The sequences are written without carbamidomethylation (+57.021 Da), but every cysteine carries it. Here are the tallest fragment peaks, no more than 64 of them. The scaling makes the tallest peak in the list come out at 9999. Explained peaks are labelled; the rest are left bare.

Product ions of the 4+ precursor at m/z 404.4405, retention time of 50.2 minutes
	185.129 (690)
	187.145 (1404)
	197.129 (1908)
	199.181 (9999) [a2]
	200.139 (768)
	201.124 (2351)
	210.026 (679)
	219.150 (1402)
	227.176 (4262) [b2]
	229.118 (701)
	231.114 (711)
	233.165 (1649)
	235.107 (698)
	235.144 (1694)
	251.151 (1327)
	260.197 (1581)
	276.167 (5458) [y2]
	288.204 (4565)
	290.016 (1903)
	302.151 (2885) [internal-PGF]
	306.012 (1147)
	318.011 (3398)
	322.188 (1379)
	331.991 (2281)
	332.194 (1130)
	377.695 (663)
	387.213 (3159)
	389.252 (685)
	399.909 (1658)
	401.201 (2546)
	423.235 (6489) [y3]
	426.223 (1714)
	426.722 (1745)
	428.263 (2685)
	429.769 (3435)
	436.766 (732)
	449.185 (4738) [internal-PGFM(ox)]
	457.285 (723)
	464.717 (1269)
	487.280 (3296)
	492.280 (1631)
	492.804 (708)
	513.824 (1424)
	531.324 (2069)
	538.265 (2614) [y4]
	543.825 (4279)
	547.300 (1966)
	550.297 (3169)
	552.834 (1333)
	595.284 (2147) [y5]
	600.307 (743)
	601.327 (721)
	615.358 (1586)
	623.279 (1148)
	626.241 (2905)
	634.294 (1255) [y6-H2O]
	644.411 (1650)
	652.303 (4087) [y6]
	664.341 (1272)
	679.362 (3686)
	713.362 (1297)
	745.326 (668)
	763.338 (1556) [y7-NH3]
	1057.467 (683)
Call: IIPGFM(ox)CQGGDFTR, probability 0.90
Modifications: oxidation on M6
Elemental formula: C70H107N19O21S2
Precursor mass error: -0.1 ppm
Backbone bonds with an ion: 6 of 13
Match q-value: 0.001

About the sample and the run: Sample organism: Homo sapiens. Sample conditions: health: colorectal cancer. Cleavage enzyme: trypsin. The fragmentation method was HCD, and the measurements were made on Q Exactive.